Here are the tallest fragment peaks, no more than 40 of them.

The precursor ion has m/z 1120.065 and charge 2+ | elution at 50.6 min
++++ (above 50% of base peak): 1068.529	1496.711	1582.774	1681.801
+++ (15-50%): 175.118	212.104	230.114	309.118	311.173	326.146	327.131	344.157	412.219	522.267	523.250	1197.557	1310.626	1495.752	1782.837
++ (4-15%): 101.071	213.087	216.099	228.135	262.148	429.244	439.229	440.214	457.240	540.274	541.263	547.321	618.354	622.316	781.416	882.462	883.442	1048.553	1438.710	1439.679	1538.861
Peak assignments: 175.118 [y1 +R], 262.148 [y2 +S], 547.321 [y5 +TAL], 618.354 [y6 +A], 781.416 [y7 +Y], 882.462 [y8 +T], 1068.529 [y10 +GE], 1197.557 [y11 +E], 1438.710 [y13 +QL], 1495.752 [y14 +G], 1582.774 [y15 +S], 230.114 [b2 +QT], 344.157 [b3 +N], 457.240 [b4 +L], 429.244 [y4-NH3], 883.442 [y17-NH3++], 212.104 [b2-H2O], 213.087 [b2-NH3], 326.146 [b3-H2O], 327.131 [b3-NH3], 439.229 [b4-H2O], 440.214 [b4-NH3], 540.274 [b5-H2O], 541.263 [b5-NH3], 101.071 [a1], 216.099 [TN internal], 228.135 [NL internal]
Likeliest peptide: QTNLTVSGQLEGETYATALSR - near certain, 99%
Theoretical neutral mass: 2238.1128 Da | Matched intensity: 63% | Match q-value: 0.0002 | Neutral mass: 2238.115 Da | Residues the ladder does not order: Q1-T2, T5-V6, Q9-L10, G12-E13, T17-L19

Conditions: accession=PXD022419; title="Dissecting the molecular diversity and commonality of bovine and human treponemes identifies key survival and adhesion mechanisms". Protein digestion was performed with trypsin. Instrument | Q Exactive.